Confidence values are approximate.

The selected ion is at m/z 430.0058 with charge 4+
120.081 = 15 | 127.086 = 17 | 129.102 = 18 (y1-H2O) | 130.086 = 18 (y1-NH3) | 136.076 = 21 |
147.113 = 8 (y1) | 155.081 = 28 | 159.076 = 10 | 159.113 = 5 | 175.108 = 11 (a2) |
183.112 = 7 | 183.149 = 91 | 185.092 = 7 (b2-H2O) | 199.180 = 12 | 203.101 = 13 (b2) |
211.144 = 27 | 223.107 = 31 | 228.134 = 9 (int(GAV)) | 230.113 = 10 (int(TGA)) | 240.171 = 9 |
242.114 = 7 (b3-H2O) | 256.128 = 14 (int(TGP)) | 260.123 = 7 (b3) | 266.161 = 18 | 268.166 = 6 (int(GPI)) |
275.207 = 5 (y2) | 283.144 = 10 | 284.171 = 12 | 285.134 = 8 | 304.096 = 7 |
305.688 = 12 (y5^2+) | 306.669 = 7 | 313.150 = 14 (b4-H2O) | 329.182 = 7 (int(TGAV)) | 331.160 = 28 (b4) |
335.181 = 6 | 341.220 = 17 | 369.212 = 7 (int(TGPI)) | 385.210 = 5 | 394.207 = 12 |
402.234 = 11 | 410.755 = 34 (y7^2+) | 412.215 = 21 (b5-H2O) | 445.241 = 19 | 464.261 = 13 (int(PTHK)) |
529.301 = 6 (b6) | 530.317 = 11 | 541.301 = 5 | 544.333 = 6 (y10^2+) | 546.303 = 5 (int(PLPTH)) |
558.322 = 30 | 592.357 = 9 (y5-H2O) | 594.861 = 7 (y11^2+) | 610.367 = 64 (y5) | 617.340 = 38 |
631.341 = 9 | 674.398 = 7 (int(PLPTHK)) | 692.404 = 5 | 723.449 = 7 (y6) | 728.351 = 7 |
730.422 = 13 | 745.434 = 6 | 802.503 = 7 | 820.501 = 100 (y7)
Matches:
1) TTGAVVTGPIPLPTHKK [99%]
Mods: none; Monoisotopic mass: 1715.9934 Da; Share of listed intensity explained: 47%; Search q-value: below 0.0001; Protein match: Small ribosomal subunit protein uS10 (rpsJ, A0A1H4N9Q5); Position in protein: 30-46; Observed mass: 1715.994 Da

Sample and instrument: The sample under study is from Maribacter sp. MAR_2009_72. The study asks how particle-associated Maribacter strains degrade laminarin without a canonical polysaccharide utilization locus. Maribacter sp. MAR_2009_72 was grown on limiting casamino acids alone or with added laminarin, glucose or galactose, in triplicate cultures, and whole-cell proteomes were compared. Sample details: strain: MAR_2009_72 (DSM 29384); material: cells; medium: HaHa_100V with 0.3 g/L casamino acids; treatment: galactose; dose: 2 g/L; time: harvest at OD600 0.25. The digest was prepared with trypsin. Fragment spectra were generated by HCD and measured on Q Exactive HF.